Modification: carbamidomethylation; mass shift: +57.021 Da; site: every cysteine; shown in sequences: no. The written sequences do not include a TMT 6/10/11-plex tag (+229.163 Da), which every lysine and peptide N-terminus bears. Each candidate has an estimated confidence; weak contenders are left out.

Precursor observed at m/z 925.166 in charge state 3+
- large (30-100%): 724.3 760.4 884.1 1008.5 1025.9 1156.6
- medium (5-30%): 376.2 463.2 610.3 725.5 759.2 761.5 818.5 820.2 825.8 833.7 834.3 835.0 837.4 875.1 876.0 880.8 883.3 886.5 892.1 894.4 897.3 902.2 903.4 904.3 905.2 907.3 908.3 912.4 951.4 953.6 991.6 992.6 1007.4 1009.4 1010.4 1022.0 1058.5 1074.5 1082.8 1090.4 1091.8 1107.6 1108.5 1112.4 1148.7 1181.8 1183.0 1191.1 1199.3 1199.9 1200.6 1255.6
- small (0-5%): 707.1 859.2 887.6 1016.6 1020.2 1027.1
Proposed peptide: VEATEPTTSFNLFVGNLNFSK
Probability correct: 99%
PTMs: only the fixed ones; Molecular formula: C121[13C]8H199N27[15N]2O38; Calculated mass: 2772.4740 Da; Explained intensity: 55%; Backbone bonds with an ion: 11 of 20; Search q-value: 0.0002; Neutral mass: 2772.476 Da; Order not shown by the fragments: V1-E5, P6-T8, S9-L12
Fragment ions: 376.2 is y1, 463.2 is y2, 610.3 is y3, 724.3 is y4, 725.5 is y4 M+1, 759.2 is b5, 760.4 is b12 2+, 834.3 is b13 2+, 837.4 is y5, 883.3 is b14 2+, 951.4 is y6, 1008.5 is y7, 1009.4 is y7 M+1, 1016.6 is b17-H2O 2+, 1025.9 is b17 2+, 1058.5 is b8, 1107.6 is y8, 1156.6 is b19 2+, 1199.9 is b20 2+

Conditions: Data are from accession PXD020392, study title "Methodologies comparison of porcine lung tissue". The material is from Sus scrofa domesticus. Sample details: material: lung tissue; tmt mix: control and hydrogen sulfide inhalation lung samples; fraction: fraction 4. Protease used: trypsin. Spectra from Orbitrap Fusion Lumos, fragmentation method CID. Expect fragment mass errors of up to 0.5 m/z.